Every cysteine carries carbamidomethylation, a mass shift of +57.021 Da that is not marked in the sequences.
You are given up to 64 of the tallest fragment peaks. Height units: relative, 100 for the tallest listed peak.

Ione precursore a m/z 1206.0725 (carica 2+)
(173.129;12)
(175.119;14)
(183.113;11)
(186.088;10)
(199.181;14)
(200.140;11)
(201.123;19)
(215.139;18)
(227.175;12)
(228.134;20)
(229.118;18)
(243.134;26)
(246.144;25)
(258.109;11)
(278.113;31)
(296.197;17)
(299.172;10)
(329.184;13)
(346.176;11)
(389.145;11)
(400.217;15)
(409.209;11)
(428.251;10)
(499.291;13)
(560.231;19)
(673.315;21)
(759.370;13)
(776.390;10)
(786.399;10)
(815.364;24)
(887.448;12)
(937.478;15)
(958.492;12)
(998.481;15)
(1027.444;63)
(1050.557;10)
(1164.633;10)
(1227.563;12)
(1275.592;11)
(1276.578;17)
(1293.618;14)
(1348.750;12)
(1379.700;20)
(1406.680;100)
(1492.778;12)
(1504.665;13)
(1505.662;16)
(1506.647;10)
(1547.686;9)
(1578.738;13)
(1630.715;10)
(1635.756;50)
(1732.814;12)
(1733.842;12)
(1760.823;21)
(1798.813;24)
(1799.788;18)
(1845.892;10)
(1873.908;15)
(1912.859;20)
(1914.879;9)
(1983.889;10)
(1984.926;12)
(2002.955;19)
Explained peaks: 246.144 is y2, 409.209 is y3, 560.231 is y4, 673.315 is y5, 786.399 is y6, 887.448 is y7, 958.492 is y8, 1406.680 is y12, 1578.738 is y14, 1635.756 is y15, 1798.813 is y16, 1912.859 is y17, 1983.889 is y18, 201.123 is b2, 428.251 is b4, 499.291 is b5, 776.390 is b7, 2002.955 is b19, 228.134 is y2-H2O, 229.118 is y2-NH3, 1504.665 is y13-NH3, 183.113 is b2-H2O, 296.197 is b3-H2O, 759.370 is b7-NH3, 1984.926 is b19-H2O, 173.129 is a2, 186.088 is internal NA, 199.181 is internal LL-CO, 215.139 is internal TL, 227.175 is internal LL, 278.113 is internal NY, 299.172 is internal LNA, 329.184 is internal TLN, 400.217 is internal TLNA, 1505.662 is y13-NH3 M+1
Top hit: VTLNANYGGDPTSYATLLEYNI and a sodium ion in place of a proton (+21.982 Da), position not fixed by the fragments, high
Organism: Dreissena polymorpha
Observed mass: 2410.130 Da

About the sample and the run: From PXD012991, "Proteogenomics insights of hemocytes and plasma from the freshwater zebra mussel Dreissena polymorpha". Sample source (organism): Dreissena polymorpha. Proteolytic enzyme: trypsin. MS/MS acquired on Q Exactive.